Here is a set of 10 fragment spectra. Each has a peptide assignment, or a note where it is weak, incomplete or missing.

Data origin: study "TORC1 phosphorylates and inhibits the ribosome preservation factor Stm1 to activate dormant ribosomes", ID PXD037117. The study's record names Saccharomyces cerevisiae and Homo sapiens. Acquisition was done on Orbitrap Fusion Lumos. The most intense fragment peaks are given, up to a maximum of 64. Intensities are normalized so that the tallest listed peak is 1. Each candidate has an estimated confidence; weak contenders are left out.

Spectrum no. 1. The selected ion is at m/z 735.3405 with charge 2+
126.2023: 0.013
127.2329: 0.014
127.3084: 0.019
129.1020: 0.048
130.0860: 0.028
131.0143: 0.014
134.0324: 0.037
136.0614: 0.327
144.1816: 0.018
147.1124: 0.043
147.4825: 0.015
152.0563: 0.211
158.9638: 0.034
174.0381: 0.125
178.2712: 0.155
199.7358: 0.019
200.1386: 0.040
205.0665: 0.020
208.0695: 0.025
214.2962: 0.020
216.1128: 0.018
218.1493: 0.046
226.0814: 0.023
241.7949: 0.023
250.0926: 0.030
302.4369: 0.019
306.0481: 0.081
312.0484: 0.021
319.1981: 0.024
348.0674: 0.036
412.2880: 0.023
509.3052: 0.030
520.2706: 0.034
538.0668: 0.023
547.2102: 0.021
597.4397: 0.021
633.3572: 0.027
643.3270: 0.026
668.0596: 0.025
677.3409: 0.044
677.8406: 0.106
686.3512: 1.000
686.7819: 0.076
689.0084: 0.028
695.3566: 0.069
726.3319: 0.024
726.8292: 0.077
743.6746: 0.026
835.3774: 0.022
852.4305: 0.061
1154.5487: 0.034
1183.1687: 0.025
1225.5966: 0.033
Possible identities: not identified

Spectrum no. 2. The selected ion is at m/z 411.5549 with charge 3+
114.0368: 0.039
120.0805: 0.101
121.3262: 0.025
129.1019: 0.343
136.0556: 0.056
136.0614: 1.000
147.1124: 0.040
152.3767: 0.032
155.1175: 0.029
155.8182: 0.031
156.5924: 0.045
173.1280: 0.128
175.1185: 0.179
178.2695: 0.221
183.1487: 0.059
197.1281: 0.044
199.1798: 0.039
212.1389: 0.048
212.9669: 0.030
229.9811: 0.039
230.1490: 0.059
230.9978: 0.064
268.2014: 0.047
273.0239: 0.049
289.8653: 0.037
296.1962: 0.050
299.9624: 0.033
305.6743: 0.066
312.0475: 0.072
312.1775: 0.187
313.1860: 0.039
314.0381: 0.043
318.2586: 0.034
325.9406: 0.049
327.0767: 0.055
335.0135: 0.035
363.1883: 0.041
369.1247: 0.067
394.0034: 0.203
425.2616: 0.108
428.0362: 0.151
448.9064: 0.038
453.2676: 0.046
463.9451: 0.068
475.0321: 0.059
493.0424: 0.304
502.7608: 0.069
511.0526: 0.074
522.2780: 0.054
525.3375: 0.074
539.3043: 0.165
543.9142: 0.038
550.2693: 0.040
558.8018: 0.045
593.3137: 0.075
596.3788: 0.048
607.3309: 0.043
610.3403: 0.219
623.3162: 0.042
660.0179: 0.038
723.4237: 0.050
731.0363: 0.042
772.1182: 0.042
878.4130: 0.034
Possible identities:
1. TKS[Phospho]LIANIHR [95%]
Modifications: phosphorylation on S3 | Intensity explained: 26%
Marked peaks: y1 = 175.1185, y2 = 312.1775, y2++ = 156.5924, y3 = 425.2616, y4 = 539.3043, y5 = 610.3403, y5++ = 305.6743, y6 = 723.4237, b2 = 230.1490, b5 = 623.3162, y4-NH3 = 522.2780, y5-NH3 = 593.3137, y8-H3PO4++ = 453.2676, b2-H2O = 212.1389, b5-H3PO4 = 525.3375, b6-H3PO4 = 596.3788, y2 iso1 = 313.1860

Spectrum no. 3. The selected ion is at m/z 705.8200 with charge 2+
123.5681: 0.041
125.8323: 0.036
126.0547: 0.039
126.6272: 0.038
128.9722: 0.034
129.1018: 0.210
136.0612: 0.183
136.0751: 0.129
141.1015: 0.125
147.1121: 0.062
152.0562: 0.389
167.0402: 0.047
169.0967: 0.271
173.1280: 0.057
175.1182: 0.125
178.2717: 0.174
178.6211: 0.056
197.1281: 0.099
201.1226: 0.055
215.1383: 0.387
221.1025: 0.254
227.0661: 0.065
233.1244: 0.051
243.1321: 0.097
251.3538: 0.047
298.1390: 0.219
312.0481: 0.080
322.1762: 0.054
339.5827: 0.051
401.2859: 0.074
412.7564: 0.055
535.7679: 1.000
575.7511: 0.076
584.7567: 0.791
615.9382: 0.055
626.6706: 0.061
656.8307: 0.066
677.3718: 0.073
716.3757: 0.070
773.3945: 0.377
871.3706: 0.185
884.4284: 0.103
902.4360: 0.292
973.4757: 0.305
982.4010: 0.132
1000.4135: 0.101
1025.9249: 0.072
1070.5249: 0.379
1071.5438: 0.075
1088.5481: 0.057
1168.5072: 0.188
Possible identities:
1. ELPAEGMS[Phospho]DLIR [99%]
Modifications: phosphorylation on S8 | Intensity explained: 67%
Marked peaks: y1 = 175.1182, y3 = 401.2859, y7 = 871.3706, y8 = 1000.4135, y10 = 1168.5072, y10++ = 584.7567, b2 = 243.1321, y6-H3PO4 = 716.3757, y7-H3PO4 = 773.3945, y8-H3PO4 = 902.4360, y8-H2O = 982.4010, y9-H3PO4 = 973.4757, y10-H3PO4 = 1070.5249, y10-H3PO4++ = 535.7679, y10-H2O++ = 575.7511, b3-H2O = 322.1762, a2 = 215.1383, precursor-H3PO4++ = 656.8307, internal-PA-CO = 141.1015, internal-PA = 169.0967, internal-PAE = 298.1390, y10-H3PO4 iso1 = 1071.5438

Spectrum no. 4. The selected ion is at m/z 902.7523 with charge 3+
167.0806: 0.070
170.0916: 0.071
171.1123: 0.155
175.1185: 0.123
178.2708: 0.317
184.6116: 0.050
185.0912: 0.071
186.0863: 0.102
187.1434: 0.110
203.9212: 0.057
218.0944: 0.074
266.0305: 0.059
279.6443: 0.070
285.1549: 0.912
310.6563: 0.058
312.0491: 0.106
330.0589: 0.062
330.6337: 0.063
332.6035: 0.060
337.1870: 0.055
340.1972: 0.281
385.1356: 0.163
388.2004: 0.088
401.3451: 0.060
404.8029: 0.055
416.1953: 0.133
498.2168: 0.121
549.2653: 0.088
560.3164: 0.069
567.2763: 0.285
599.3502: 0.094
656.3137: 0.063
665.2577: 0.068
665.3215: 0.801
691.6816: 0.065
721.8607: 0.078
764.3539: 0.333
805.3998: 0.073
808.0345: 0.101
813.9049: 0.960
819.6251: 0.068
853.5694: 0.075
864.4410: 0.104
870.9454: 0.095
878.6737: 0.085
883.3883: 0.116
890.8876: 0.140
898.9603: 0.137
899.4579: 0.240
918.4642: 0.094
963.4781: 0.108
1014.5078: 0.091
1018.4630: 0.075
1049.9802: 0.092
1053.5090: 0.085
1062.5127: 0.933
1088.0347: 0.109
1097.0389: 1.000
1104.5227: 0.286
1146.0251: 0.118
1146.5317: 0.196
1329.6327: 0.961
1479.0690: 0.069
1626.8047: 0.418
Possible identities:
1. VANMPS[Phospho]TEGLPSLPQGEQTEQKER [60%]
2. VANMPST[Phospho]EGLPSLPQGEQTEQKER [40%]
Marked peaks (best match): y1 = 175.1185, y4 = 560.3164, y7 = 918.4642, y9 = 1104.5227, y11 = 1329.6327, y11++ = 665.3215, y12++ = 721.8607, y14 = 1626.8047, y14++ = 813.9049, y16++ = 898.9603, y17++ = 963.4781, y20++ = 1146.0251, y21+++ = 808.0345, b2 = 171.1123, b3 = 285.1549, b4 = 416.1953, y11-H2O++ = 656.3137, y14-NH3++ = 805.3998, y20-H3PO4++ = 1097.0389, a4 = 388.2004, internal-PS-H2O = 167.0806, internal-PS = 185.0912, internal-AN = 186.0863, internal-PS[Phospho]TEGL = 665.2577, y16++ iso1 = 899.4579, y20++ iso1 = 1146.5317

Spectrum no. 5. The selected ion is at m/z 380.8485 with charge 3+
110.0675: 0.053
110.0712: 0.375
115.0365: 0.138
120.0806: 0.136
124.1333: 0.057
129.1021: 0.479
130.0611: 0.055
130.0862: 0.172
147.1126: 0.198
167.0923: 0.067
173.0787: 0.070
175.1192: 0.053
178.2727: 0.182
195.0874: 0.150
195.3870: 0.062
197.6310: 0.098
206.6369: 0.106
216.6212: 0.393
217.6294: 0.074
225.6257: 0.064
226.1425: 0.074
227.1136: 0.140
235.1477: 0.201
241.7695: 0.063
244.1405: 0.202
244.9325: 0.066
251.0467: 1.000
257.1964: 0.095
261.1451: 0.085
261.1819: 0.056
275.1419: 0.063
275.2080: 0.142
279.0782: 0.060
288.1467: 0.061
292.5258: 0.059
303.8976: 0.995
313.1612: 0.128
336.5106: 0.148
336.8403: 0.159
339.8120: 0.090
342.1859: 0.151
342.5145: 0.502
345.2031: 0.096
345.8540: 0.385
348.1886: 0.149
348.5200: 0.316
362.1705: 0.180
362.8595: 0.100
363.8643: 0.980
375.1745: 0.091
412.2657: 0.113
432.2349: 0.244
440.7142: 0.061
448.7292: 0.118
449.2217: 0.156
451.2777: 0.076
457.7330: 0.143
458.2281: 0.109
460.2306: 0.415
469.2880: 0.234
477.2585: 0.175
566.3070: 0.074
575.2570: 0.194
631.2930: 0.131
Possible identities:
1. SRS[Phospho]FNGHKK [98%]
Modifications: phosphorylation on S3 | Intensity explained: 31%
Marked peaks: y1 = 147.1126, y2 = 275.2080, y3 = 412.2657, y3++ = 206.6369, y4 = 469.2880, y4++ = 235.1477, b2 = 244.1405, y1-H2O = 129.1021, y1-NH3 = 130.0862, y2-H2O = 257.1964, y4-H2O = 451.2777, y5-NH3 = 566.3070, b2-NH3 = 227.1136, b3-H3PO4 = 313.1612, b4-H3PO4 = 460.2306, b6-H3PO4 = 631.2930, b8-H3PO4++ = 448.7292, precursor-H3PO4+++ = 348.1886, precursor-NH3+++ = 375.1745, imm(H) = 110.0712, imm(F) = 120.0806

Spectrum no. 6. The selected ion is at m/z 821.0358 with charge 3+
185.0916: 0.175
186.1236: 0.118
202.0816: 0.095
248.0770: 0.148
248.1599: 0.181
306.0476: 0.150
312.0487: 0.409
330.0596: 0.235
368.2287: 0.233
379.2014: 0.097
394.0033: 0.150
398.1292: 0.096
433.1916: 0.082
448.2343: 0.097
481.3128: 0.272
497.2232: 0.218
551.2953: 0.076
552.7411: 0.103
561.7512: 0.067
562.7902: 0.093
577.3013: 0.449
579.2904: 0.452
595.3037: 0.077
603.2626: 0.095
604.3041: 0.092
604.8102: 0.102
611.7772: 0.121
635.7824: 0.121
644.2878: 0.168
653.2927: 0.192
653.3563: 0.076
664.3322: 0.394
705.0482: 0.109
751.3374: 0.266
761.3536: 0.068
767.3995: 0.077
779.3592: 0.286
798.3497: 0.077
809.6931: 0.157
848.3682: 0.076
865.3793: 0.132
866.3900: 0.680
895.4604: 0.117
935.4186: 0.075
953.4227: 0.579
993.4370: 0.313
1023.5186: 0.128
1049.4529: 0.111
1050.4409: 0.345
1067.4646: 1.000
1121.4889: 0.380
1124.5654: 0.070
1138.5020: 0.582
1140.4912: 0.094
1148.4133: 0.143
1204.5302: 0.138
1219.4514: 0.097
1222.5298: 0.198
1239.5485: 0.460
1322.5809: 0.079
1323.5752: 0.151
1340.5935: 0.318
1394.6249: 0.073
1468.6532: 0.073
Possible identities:
1. KGS[Phospho]IIGDNQQTTANSSDSPTMTK [99%]
Modifications: phosphorylation on S3 | Intensity explained: 80%
Marked peaks: y2 = 248.1599, y3 = 379.2014, y5 = 577.3013, y6 = 664.3322, y7 = 779.3592, y8 = 866.3900, y9 = 953.4227, y10 = 1067.4646, y11 = 1138.5020, y12 = 1239.5485, y13 = 1340.5935, y14 = 1468.6532, b2 = 186.1236, b5 = 579.2904, b7 = 751.3374, b8 = 865.3793, b8++ = 433.1916, b9 = 993.4370, b9++ = 497.2232, b10 = 1121.4889, b11 = 1222.5298, b11++ = 611.7772, b13 = 1394.6249, b15++ = 798.3497, y7-H2O = 761.3536, y9-H2O = 935.4186, y10-H2O = 1049.4529, y10-NH3 = 1050.4409, y13-H2O = 1322.5809, b4-H3PO4 = 368.2287, b5-H3PO4 = 481.3128, b7-H3PO4 = 653.3563, b8-H3PO4 = 767.3995, b9-H3PO4 = 895.4604, b9-H3PO4++ = 448.2343, b10-H3PO4 = 1023.5186, b10-NH3++ = 552.7411, b11-H3PO4 = 1124.5654, b11-H2O = 1204.5302, b11-H3PO4++ = 562.7902, b11-NH3++ = 603.2626, b12-H2O++ = 653.2927, a5 = 551.2953, internal-SP = 185.0916, internal-NS = 202.0816

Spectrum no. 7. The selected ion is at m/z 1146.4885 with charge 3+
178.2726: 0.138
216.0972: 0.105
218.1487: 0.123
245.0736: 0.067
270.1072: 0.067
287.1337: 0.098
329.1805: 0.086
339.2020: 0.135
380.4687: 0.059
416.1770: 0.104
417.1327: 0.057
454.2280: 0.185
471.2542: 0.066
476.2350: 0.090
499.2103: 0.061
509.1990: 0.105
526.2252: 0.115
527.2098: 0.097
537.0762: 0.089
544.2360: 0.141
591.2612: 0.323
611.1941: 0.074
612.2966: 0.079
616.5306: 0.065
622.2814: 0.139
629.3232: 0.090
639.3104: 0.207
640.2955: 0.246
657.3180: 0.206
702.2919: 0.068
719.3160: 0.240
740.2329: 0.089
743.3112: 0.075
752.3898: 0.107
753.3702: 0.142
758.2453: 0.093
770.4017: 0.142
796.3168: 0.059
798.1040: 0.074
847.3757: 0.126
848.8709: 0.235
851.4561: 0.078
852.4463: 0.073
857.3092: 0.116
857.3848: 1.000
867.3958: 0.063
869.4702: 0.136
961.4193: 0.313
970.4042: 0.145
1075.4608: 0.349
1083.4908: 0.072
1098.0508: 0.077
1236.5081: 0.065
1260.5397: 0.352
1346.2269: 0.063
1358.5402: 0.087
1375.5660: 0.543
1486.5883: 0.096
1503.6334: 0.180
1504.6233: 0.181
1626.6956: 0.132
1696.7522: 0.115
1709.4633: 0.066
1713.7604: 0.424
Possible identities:
1. TNAEGAIIVEEES[Phospho]DGEPLQDGQNNQQDEEAK [99%]
Modifications: phosphorylation on S13 | Intensity explained: 79%
Marked peaks: y2 = 218.1487, y4 = 476.2350, y5 = 591.2612, y6 = 719.3160, y7 = 847.3757, y8 = 961.4193, y9 = 1075.4608, y11 = 1260.5397, y12 = 1375.5660, y13 = 1503.6334, y15 = 1713.7604, y15++ = 857.3848, b2 = 216.0972, b3 = 287.1337, b4 = 416.1770, b6 = 544.2360, b7 = 657.3180, b8 = 770.4017, b9 = 869.4702, y3-H2O = 329.1805, y6-NH3 = 702.2919, y12-NH3 = 1358.5402, y13-NH3 = 1486.5883, y13-H2O++ = 743.3112, y15-NH3++ = 848.8709, b3-NH3 = 270.1072, b6-H2O = 526.2252, b6-NH3 = 527.2098, b7-H2O = 639.3104, b7-NH3 = 640.2955, b8-H2O = 752.3898, b8-NH3 = 753.3702, b9-H2O = 851.4561, b9-NH3 = 852.4463, b16-H3PO4 = 1626.6956, a7 = 629.3232, internal-DE = 245.0736, internal-PLQ = 339.2020, internal-PLQD = 454.2280, y13 iso1 = 1504.6233

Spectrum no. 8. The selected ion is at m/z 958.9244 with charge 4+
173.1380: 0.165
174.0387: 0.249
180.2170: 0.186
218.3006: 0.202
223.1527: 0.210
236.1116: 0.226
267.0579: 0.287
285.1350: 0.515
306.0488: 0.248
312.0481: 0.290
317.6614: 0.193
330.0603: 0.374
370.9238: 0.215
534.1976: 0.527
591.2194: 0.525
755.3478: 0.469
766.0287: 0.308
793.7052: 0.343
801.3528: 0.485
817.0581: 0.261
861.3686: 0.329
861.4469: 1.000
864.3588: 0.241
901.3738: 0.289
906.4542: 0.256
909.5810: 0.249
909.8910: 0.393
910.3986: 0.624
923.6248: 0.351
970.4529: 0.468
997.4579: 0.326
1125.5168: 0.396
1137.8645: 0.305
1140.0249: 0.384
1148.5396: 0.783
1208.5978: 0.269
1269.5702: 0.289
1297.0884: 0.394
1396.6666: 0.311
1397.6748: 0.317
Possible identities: unidentified

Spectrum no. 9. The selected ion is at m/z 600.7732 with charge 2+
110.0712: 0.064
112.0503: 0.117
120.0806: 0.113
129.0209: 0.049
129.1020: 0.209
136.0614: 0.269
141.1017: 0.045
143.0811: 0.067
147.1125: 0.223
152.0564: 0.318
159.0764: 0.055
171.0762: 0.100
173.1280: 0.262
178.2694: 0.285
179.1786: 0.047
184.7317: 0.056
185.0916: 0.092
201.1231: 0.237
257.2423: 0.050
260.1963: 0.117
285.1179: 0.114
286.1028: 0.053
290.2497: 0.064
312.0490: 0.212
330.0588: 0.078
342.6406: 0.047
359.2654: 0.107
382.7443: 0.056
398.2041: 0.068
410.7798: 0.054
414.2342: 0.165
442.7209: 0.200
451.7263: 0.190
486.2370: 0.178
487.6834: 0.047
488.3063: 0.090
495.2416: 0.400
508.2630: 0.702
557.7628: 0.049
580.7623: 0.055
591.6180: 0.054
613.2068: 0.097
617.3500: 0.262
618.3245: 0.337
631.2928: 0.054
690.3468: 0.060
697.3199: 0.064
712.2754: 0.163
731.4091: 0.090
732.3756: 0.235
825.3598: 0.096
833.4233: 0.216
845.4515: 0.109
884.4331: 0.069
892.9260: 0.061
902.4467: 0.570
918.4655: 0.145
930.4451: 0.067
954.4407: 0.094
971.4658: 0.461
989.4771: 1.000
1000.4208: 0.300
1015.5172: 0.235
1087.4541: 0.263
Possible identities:
1. ISS[Phospho]TDEEVLK [90%]
2. ISST[Phospho]DEEVLK [5%]
Modifications: phosphorylation on S3 | Intensity explained: 43%
Marked peaks (best match): y1 = 147.1125, y2 = 260.1963, y3 = 359.2654, y4 = 488.3063, y5 = 617.3500, y6 = 732.3756, y7 = 833.4233, y8 = 1000.4208, y9 = 1087.4541, b2 = 201.1231, y1-H2O = 129.1020, y8-H3PO4 = 902.4467, y8-H3PO4++ = 451.7263, y9-H3PO4 = 989.4771, y9-H3PO4++ = 495.2416, a2 = 173.1280

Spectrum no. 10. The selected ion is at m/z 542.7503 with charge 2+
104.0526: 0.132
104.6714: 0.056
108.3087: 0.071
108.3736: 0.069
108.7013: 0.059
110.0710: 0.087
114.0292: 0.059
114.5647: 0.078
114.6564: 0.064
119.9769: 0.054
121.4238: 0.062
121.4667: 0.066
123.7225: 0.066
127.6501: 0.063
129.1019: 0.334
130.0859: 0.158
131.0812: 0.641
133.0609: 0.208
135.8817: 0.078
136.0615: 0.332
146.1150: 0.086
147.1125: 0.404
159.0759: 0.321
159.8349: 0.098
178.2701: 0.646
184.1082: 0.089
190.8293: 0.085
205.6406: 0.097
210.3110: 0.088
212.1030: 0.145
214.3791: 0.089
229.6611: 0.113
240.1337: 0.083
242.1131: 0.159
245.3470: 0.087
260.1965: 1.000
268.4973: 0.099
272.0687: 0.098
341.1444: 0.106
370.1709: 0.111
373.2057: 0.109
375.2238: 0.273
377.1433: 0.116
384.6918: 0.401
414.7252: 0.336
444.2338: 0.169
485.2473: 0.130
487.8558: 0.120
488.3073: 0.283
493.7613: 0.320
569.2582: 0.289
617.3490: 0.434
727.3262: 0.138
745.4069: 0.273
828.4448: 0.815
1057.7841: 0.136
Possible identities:
1. SAT[Phospho]QEIDIK [99%]
Modifications: phosphorylation on T3 | Intensity explained: 55%
Marked peaks: y1 = 147.1125, y2 = 260.1965, y3 = 375.2238, y4 = 488.3073, y5 = 617.3490, y6 = 745.4069, y6++ = 373.2057, b2 = 159.0759, y1-H2O = 129.1019, y1-NH3 = 130.0859, y7-H3PO4 = 828.4448, y7-H3PO4++ = 414.7252, b3-H3PO4 = 242.1131, b4-H3PO4 = 370.1709, b7-H3PO4 = 727.3262, a2 = 131.0812, precursor-H3PO4++ = 493.7613